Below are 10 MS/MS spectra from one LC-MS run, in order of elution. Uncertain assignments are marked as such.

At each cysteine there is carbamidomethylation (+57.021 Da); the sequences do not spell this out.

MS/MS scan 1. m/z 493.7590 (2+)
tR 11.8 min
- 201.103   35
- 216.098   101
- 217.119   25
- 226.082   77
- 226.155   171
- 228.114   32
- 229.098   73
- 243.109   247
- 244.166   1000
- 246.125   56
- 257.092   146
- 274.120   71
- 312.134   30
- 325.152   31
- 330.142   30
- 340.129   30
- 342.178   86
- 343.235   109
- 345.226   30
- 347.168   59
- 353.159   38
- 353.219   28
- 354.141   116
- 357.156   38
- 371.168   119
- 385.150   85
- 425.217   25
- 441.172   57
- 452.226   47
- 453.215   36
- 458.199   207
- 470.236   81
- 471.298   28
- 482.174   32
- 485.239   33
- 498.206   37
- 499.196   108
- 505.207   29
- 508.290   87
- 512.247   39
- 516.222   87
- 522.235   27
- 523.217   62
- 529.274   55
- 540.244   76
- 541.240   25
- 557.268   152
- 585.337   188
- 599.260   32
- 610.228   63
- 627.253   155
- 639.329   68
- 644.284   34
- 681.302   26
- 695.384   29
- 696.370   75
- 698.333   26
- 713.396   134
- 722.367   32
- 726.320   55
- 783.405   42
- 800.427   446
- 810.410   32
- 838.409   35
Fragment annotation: none made
Plausible peptides: unassigned

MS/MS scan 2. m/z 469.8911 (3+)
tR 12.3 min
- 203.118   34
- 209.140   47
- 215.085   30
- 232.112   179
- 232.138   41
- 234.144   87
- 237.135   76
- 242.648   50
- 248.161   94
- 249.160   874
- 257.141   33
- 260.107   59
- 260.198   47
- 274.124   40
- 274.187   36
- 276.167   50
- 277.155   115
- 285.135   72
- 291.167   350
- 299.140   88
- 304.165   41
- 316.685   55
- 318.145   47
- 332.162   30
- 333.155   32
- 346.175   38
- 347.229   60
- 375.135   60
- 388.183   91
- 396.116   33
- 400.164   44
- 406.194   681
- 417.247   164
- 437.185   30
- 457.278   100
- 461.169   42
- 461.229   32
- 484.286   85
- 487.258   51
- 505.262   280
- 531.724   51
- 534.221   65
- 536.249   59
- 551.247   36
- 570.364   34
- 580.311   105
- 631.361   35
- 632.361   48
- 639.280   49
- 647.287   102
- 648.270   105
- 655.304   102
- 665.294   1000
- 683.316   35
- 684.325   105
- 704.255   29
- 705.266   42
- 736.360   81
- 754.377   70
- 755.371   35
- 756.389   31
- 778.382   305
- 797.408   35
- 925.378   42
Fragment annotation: none made
Plausible peptides: no peptide assigned

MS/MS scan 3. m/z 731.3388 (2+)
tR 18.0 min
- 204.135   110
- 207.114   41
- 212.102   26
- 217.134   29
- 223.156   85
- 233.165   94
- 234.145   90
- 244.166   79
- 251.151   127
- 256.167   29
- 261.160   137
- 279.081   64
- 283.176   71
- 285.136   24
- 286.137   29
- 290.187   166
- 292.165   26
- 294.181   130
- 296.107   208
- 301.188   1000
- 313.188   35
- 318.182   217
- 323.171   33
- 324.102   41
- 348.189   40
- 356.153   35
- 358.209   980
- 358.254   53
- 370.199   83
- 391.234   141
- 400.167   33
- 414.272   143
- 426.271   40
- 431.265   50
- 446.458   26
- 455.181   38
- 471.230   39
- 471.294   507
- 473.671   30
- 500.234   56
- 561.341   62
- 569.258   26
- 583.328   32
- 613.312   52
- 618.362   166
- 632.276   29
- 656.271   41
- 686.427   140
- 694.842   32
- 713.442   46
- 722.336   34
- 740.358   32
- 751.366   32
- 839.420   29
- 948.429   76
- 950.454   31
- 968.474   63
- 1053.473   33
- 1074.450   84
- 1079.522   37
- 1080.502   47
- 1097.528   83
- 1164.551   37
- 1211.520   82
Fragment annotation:
* 294.181 = y2
* 751.366 = y6
* 1074.450 = y8
* 1211.520 = y9
* 251.151 = b2
* 356.153 = b5²⁺
* 1053.473 = b8
* 370.199 = b3-H2O
* 223.156 = a2
* 722.336 = prec-H2O²⁺
Plausible peptides:
1) HLHYCVQDDFK (confidence 0.35)

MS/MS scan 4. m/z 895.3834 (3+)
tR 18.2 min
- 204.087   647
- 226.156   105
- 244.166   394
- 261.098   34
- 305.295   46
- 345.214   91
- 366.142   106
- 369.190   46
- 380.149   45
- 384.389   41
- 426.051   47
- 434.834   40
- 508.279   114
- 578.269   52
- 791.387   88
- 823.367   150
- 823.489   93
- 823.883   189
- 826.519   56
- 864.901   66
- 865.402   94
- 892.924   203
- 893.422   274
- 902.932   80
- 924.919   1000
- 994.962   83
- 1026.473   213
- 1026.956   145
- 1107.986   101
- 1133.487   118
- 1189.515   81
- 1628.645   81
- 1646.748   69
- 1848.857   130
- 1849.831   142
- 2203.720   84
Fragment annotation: none made
Plausible peptides: none found

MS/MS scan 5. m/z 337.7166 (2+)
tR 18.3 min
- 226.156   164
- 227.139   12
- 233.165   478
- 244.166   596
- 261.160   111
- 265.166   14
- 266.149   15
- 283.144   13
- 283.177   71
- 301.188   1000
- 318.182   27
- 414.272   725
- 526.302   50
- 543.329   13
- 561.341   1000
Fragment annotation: none made
Plausible peptides: unknown

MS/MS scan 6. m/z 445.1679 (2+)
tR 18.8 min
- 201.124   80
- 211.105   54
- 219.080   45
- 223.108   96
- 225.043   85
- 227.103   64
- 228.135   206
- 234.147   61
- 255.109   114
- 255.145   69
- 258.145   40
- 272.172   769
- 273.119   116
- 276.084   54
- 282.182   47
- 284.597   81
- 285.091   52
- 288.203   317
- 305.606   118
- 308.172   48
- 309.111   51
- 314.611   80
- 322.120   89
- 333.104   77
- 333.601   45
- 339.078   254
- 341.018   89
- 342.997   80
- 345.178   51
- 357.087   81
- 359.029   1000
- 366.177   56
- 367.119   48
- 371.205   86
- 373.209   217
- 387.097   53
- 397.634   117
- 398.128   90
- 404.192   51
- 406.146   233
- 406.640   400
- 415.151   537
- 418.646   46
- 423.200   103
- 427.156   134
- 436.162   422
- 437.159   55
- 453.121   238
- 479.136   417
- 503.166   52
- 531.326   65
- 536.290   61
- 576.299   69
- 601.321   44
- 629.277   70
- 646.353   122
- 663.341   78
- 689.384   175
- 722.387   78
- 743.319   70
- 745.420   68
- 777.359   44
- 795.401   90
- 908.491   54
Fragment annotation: none made
Plausible peptides: no confident match

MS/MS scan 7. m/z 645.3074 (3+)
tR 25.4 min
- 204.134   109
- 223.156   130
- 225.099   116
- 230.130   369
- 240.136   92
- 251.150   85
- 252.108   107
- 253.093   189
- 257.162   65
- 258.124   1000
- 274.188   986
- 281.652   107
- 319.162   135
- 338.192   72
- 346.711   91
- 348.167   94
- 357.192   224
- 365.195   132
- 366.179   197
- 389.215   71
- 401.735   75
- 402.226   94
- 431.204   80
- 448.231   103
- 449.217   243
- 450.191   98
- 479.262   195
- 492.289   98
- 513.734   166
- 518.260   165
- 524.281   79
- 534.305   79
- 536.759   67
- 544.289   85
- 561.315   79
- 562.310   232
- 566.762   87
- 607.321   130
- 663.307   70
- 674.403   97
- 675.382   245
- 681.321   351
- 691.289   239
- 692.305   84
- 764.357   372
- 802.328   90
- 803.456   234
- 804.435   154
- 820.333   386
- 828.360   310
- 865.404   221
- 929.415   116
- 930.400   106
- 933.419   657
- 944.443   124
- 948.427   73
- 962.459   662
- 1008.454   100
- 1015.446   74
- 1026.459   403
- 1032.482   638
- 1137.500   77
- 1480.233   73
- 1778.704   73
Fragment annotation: none made
Plausible peptides: no peptide assigned

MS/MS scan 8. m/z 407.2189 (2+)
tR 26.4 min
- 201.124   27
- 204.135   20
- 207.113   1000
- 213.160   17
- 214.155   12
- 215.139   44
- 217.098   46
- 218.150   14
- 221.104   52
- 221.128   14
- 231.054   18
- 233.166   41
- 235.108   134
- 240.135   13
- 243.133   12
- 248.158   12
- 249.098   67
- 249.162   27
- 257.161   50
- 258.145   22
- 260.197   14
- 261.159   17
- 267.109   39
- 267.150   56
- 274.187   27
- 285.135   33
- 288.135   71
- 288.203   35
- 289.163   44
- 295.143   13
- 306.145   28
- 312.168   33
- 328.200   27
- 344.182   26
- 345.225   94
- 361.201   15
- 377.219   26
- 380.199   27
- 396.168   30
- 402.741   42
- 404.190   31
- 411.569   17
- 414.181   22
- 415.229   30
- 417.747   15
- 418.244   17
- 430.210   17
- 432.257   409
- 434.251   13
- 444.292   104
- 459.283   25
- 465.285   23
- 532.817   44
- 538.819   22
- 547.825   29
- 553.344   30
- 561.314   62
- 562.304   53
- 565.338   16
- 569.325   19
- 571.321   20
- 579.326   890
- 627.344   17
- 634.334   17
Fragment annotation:
* 274.187 = y2
* 345.225 = y3
* 432.257 = y4
* 579.326 = y5
* 235.108 = b2
* 257.161 = y2-NH3
* 328.200 = y3-NH3
* 415.229 = y4-NH3
* 561.314 = y5-H2O
* 562.304 = y5-NH3
* 217.098 = b2-H2O
* 207.113 = a2
* 240.135 = int(SAV-H2O)
* 258.145 = int(SAV)
* 267.150 = int(FF-CO)
* 288.135 = int(FSA-H2O)
* 295.143 = int(FF)
* 306.145 = int(FSA)
Plausible peptides:
1) SFFSAVR (confidence 0.75)

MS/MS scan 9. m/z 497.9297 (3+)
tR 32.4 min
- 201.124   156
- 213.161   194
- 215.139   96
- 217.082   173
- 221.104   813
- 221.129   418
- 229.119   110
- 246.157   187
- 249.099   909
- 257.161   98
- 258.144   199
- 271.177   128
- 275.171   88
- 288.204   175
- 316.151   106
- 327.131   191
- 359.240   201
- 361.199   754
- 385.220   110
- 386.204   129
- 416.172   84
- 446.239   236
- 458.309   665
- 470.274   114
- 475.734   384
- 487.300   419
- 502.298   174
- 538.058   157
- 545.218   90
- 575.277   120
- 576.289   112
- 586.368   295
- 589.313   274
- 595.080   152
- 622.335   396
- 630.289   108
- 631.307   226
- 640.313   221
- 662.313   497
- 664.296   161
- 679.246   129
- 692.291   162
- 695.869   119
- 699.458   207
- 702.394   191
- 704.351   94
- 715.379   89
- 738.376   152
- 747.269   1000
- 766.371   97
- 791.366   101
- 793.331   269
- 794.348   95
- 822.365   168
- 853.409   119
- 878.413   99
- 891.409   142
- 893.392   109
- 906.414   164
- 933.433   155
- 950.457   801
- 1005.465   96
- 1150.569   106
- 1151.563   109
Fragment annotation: none made
Plausible peptides: no confident match

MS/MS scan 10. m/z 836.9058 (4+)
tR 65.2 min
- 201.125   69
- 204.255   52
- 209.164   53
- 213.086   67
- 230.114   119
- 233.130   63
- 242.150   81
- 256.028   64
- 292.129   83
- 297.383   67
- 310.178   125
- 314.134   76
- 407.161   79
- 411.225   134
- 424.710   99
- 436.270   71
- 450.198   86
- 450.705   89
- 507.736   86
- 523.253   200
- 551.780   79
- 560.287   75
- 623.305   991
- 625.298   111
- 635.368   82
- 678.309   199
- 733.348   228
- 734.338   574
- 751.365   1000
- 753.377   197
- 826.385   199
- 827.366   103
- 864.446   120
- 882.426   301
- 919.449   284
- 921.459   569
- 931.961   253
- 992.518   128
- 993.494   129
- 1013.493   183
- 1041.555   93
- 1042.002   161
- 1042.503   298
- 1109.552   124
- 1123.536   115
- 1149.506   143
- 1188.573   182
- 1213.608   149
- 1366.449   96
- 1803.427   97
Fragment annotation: none made
Plausible peptides: not identified

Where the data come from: Species: Galleria mellonella. Digest: trypsin. Data were collected on Q Exactive HF.